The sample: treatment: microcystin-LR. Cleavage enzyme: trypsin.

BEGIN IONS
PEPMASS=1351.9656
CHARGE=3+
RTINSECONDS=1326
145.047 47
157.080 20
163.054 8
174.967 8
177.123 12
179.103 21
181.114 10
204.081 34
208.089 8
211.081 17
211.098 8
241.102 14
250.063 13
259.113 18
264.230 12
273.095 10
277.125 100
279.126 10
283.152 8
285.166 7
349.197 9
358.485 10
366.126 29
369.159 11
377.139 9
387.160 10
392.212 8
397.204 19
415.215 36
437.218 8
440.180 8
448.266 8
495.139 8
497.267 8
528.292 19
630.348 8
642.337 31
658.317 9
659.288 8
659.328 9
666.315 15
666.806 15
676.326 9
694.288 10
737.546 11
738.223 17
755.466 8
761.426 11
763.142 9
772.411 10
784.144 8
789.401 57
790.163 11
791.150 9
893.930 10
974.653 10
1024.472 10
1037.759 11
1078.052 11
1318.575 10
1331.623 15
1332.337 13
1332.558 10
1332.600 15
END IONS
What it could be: {"DISVINFPPAQISGGPYTM[+15.9949]C[+71.0371]SQLTLPAAEC[+71.0371]PEDTTVK at M+2": "uncertain", "DISVINFPPAQ[+0.9840]ISGGPYTM[+15.9949]C[+71.0371]SQLTLPAAEC[+71.0371]PEDTTVK at M+1": "outside chance"}
Either deamidation, or the instrument picked a heavier isotope.
Observed mass: 4052.875 Da (M+2 peak)
Assigned peaks for the first candidate:
- b(4)-H2O, 397.204
- b(4), 415.215
- y(4), 448.266
- b(5), 528.292
- b(6), 642.337
- y(12)²⁺, 666.315
- b(7), 789.401
- y(16)²⁺, 893.930
- y(18)²⁺, 1024.472
- y(12), 1331.623